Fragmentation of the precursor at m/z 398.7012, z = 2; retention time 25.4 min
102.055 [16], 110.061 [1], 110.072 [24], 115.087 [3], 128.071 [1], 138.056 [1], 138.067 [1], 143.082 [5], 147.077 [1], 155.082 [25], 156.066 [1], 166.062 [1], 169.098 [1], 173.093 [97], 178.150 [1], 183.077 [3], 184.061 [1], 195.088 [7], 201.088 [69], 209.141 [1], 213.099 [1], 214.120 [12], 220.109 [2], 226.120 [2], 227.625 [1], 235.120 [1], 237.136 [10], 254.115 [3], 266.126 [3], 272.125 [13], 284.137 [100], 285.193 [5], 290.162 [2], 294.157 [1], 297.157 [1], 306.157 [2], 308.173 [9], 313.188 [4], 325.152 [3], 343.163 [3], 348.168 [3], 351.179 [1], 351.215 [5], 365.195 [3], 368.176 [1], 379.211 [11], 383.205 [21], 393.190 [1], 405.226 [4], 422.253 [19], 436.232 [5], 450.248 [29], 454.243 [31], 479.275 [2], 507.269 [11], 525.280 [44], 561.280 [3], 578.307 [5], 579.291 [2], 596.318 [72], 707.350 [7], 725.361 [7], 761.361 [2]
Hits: {"AEAAAVHGA": 0.99}
Molecular formula: C33H53N11O12
Error: +0.4 ppm
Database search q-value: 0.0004
From protein: RNA-binding protein 26 (RBM26, Q5T8P6)
Location: 938-946
Peak labels: 147.077 -> y(2), 284.137 -> y(3), 383.205 -> y(4), 454.243 -> y(5), 227.625 -> y(5)++, 525.280 -> y(6), 596.318 -> y(7), 725.361 -> y(8), 201.088 -> b(2), 272.125 -> b(3), 343.163 -> b(4), 707.350 -> b(8), 266.126 -> y(3)-H2O, 365.195 -> y(4)-H2O, 183.077 -> b(2)-H2O, 254.115 -> b(3)-H2O, 325.152 -> b(4)-H2O, 173.093 -> a(2), 115.087 -> internal-AA-CO, 143.082 -> internal-AA, 195.088 -> internal-HG, 209.141 -> internal-VH-CO, 214.120 -> internal-AAA, 237.136 -> internal-VH, 294.157 -> internal-VHG, 308.173 -> internal-AVH, 313.188 -> internal-AAAV, 379.211 -> internal-AAVH, 102.055 -> immonium E, 110.072 -> immonium H

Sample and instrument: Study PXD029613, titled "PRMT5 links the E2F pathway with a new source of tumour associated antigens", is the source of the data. This one is from Homo sapiens. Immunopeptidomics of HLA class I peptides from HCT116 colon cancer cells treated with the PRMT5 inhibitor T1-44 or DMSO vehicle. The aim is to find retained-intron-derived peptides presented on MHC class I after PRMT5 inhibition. Experimental condition: strain: HCT116; material: colon cancer cells. The peptides under study were measured in the absence of a protease digestion step. MS used: Orbitrap Fusion Lumos.